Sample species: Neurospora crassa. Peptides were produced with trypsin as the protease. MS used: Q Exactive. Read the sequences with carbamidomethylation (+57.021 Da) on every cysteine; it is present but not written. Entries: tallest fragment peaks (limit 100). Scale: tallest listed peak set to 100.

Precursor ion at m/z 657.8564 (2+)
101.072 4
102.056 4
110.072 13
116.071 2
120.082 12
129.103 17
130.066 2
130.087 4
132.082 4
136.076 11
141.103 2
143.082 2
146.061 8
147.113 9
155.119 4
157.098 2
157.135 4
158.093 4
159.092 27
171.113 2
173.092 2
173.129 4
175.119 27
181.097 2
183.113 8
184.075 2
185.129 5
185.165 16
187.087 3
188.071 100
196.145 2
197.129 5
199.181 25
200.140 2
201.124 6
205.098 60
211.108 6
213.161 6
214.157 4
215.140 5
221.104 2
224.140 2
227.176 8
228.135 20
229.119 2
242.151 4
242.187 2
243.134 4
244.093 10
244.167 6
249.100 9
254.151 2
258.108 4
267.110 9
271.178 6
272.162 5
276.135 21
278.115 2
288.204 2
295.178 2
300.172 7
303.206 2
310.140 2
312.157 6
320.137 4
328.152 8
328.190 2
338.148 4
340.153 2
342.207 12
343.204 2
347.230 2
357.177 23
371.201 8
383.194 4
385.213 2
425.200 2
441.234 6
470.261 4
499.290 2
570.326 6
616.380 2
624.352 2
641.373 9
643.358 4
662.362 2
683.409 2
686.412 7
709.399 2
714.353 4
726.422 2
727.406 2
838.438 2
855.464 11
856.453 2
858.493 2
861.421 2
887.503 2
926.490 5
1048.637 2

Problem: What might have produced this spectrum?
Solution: INELKQEIAAW 0.99

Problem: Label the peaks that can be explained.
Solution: 101.07 (imm. Q), 102.06 (imm. E), 159.09 (imm. W), 187.09 (y1-H2O), 200.14 (a2), 205.10 (y1), 211.11 (b2-NH3), 228.14 (b2), 276.14 (y2), 340.15 (b3-NH3), 357.18 (b3), 470.26 (b4), 499.29 (int(ELKQ)), 709.40 (b6-NH3), 726.42 (b6), 838.44 (b7-NH3), 855.46 (b7)

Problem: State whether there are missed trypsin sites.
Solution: Count: 1. Location: after K5.

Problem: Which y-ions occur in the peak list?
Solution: y1 and y2.